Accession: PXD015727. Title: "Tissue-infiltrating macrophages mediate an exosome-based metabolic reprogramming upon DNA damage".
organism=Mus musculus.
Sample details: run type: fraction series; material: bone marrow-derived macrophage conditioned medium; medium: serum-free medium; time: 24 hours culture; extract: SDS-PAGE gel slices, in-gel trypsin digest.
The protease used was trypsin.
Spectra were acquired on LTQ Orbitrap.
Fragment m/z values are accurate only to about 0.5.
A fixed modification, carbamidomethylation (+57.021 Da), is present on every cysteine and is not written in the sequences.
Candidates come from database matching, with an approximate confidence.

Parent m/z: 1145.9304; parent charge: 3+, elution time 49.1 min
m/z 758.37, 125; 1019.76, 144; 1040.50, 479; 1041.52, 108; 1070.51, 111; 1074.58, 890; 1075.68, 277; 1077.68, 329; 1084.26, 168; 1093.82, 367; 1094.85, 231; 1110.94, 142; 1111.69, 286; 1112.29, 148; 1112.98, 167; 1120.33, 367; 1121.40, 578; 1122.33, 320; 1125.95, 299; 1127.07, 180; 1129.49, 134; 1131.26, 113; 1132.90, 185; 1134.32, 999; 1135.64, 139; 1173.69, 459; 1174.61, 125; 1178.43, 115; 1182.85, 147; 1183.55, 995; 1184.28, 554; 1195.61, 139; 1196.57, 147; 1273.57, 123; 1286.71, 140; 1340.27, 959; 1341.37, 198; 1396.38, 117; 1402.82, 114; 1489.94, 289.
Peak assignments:
1183.55,y10
1121.40,y20^2
758.37,b7
1195.61,b11
1112.29,y20-H2O^2 or y30^3
1396.38,y25^2 or b26-H2O^2
Match: TQTKGEIPNLLPEGSVDEDTKMVLVNAVYFK (prob. 60%) / none of these (prob. 40%)
Measured neutral mass: 3434.769 Da